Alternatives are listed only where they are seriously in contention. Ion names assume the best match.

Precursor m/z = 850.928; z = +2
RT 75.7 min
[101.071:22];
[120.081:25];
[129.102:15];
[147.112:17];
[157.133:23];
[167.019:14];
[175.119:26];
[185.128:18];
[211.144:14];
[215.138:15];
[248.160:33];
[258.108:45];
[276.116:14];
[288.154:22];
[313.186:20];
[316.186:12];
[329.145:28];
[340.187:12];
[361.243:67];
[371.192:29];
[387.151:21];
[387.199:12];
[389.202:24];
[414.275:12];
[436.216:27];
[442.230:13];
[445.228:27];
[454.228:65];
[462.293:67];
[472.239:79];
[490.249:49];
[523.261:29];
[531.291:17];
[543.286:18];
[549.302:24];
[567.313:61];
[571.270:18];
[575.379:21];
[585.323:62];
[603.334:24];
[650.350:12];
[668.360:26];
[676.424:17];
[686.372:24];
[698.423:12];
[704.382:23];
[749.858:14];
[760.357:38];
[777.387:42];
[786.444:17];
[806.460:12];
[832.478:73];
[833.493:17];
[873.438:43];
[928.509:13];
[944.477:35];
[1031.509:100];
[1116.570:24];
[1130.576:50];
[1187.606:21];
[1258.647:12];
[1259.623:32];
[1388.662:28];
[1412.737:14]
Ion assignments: y1 = 175.119, y4 = 531.291, y6 = 760.357, y7 = 873.438, y8 = 944.477, y9 = 1031.509, y10 = 1130.576, y11 = 1259.623, y12 = 1388.662, b2 = 185.128, b3 = 313.186, b4 = 442.230, b5 = 571.270, y13-H2O 2+ = 749.858, a2 = 157.133, int. IQE = 371.192, int. QEE = 387.151, immonium Q = 101.071
Interpretation: AIQEEVSALNDELNR
How sure: 0.99
Mods: none
Molecular formula: C70H117N21O28
Share of listed intensity explained: 30%
Bond coverage: 10 of 14
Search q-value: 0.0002
Organism: Vibrio cholerae
Measured neutral mass: 1699.841 Da
Order not shown by the fragments: A1-I2, N10-D11, E12-N14

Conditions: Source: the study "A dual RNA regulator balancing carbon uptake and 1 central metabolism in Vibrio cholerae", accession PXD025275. The sample analysed here came from Vibrio cholerae O1 biovar El Tor str. N16961. Anti-FLAG co-immunoprecipitation from mid-log LB cultures; SP3 cleanup, reduction, alkylation, trypsin digestion; nanoLC on Acclaim PepMap C18 (50 cm) coupled to Q Exactive Plus; Proteome Discoverer SequestHT search. Sample details: material: cell lysate immunoprecipitate; genotype: wild type with SPA-tagged vcdP over-expression plasmid; treatment: anti-FLAG pull-down; medium: LB; time: mid-log phase. Protein digestion was performed with trypsin. Acquired on Q Exactive Plus with HCD.